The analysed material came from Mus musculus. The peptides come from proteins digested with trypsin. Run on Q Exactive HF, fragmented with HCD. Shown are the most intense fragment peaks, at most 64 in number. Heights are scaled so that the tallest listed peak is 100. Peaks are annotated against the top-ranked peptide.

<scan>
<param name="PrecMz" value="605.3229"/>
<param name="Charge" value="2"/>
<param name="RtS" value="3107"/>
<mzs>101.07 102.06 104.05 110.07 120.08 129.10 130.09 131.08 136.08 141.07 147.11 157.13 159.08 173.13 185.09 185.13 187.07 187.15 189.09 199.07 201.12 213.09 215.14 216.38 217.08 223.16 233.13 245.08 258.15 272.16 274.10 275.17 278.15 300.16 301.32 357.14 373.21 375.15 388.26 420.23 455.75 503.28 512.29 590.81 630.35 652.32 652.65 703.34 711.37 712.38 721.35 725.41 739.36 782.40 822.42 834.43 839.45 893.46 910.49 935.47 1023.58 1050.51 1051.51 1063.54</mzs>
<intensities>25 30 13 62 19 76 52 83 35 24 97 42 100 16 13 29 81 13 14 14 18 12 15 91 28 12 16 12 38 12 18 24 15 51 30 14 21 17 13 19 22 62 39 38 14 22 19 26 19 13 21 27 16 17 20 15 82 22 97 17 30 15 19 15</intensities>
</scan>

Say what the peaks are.
159.08 [a2], 147.11 [y1], 910.49 [y7], 839.45 [y6], 187.07 [b2], 129.10 [y1-H2O], 130.09 [y1-NH3], 300.16 [b3], 157.13 [int(LA-CO)], 512.29 [y8²⁺], 258.15 [y2-NH3], 1023.58 [y8], 102.06 [imm. E], 185.13 [int(LA)], 725.41 [y5], 101.07 [imm. Q], 275.17 [y2], 893.46 [y7-NH3], 455.75 [y7²⁺], 822.42 [y6-NH3], 420.23 [y6²⁺], 120.08 [imm. F], 935.47 [b8], 1063.54 [b9], 272.16 [a3]

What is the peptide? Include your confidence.
GELANFRFQK
Assignment confidence: confident, 99%

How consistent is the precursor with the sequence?
Calculation gives m/z 605.3224, hence an error of +0.9 ppm.

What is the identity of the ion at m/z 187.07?
The signal at m/z 187.07 corresponds to b2, namely the first 2 residues (GE), charge 1+.

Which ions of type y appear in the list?
y1, y2, y5, y6, y7 and y8.

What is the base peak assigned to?
m/z 159.08 represents a2, namely the first 2 residues (GE), charge 1+, minus CO.